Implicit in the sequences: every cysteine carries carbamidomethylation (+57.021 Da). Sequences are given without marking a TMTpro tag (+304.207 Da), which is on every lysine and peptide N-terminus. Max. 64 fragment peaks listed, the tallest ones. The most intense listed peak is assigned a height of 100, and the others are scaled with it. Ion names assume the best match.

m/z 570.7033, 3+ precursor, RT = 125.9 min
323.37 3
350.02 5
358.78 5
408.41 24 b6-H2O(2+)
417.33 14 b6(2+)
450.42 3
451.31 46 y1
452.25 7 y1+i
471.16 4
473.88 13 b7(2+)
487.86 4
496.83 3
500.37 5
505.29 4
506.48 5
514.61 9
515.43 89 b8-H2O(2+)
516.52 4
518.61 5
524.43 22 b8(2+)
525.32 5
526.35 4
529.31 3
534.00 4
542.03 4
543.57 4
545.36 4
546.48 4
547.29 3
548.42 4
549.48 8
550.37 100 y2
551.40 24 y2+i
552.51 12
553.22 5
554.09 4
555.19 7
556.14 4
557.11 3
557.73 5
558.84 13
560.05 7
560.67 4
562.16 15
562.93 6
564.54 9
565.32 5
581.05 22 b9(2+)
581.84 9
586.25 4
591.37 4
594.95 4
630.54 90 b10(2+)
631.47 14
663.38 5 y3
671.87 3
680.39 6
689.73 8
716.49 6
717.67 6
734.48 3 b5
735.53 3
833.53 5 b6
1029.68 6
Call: VAATSVITIVK [firm, 99%]
Modifications: only the fixed ones | Formula: C66[13C]14H142N14[15N]4O21 | Calculated mass: 1709.0948 Da | Share of listed intensity explained: 62% | Bonds covered: 6 of 10 | Protein: Transcription factor MafG (MAFG, O15525) | Species: Homo sapiens | Neutral mass: 1709.088 Da | Residues the ladder does not order: V1-S5

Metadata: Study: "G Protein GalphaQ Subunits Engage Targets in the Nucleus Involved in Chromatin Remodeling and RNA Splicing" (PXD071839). The sample comes from Homo sapiens. Conditions of this sample: strain: HEK293A; material: cells; extract: streptavidin pulldown of biotinylated proteins; multiplexed conditions: Galphaq(Q209L)-TurboID, Galphaq(wild type)-TurboID, TurboID-CaaX control. The enzyme used for digestion was trypsin. Instrument: Orbitrap Fusion; fragmentation: CID. Fragments were measured at unit resolution, so match them within 0.5 m/z.